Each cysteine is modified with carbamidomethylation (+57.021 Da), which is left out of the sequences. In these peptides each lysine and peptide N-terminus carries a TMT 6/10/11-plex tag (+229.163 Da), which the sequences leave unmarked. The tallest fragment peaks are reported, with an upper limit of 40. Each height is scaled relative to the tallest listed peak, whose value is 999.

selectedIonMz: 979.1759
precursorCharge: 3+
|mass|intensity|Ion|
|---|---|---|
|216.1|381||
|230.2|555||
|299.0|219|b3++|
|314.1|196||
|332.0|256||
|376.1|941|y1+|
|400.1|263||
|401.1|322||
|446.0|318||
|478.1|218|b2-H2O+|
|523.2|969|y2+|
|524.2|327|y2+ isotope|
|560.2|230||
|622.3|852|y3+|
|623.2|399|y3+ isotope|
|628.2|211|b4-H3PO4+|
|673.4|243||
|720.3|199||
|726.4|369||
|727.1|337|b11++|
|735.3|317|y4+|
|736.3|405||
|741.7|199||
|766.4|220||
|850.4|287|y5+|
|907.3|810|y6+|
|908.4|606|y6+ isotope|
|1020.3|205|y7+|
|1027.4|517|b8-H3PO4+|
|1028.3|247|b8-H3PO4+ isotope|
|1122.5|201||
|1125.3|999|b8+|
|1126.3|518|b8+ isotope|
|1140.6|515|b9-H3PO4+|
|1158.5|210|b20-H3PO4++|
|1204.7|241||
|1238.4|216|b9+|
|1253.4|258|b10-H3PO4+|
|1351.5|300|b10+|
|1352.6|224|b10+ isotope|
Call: S(ph)VTELNGDIITNTM(ox)TLGDIVFK, probability 55%; alternatively SVT(ph)ELNGDIITNTM(ox)TLGDIVFK, probability 40%
Protein match: Fatty acid-binding protein, liver (FABP1, P07148) | Neutral mass: 2934.506 Da

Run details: The specimen is from Homo sapiens. Sample conditions: material: liver biopsy; clinical group: chronic hepatitis C virus infection; treatment: before and after direct-acting antiviral therapy mixed in TMT plex. Measured on Orbitrap Fusion. Fragment tolerance: 0.5 m/z.